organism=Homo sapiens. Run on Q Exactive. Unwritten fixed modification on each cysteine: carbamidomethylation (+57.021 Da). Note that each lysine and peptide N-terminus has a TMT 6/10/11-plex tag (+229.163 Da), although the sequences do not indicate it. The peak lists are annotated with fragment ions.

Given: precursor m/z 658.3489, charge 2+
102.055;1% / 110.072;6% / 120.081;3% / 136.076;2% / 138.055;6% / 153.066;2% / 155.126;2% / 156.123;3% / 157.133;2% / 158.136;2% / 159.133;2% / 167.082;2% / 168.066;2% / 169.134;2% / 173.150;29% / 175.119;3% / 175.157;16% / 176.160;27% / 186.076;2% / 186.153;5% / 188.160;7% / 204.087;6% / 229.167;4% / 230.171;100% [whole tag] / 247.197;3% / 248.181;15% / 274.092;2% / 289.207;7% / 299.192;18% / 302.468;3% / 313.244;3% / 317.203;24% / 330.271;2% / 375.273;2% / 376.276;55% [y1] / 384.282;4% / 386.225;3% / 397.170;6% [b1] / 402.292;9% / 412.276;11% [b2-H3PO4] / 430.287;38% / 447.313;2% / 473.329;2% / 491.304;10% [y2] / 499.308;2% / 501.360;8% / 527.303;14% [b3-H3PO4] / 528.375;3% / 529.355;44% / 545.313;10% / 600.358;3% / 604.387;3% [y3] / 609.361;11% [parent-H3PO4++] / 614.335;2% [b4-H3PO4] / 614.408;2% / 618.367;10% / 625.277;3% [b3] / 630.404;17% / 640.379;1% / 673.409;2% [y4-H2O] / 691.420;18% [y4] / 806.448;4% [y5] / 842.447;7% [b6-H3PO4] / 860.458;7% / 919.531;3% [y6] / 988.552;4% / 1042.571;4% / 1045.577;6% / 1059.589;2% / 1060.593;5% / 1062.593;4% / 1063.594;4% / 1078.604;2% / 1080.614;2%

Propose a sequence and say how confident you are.
1. S[Phospho]LDSIDK: good, 90%
2. S[Phospho]LDSLDK: speculative, 5%
These differ only by I and L, which have the same mass.

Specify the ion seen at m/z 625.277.
m/z: 625.277 | Ion: b3 | Description: the first 3 residues (SLD), charge 1+

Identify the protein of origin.
Protein furry homolog-like (FRYL, O94915), residues 2454 to 2460; number of other genes with the same peptide: 1.

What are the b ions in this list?
b1 and b3.

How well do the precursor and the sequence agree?
The calculated value is m/z 658.3492, and the resulting error is -0.4 ppm.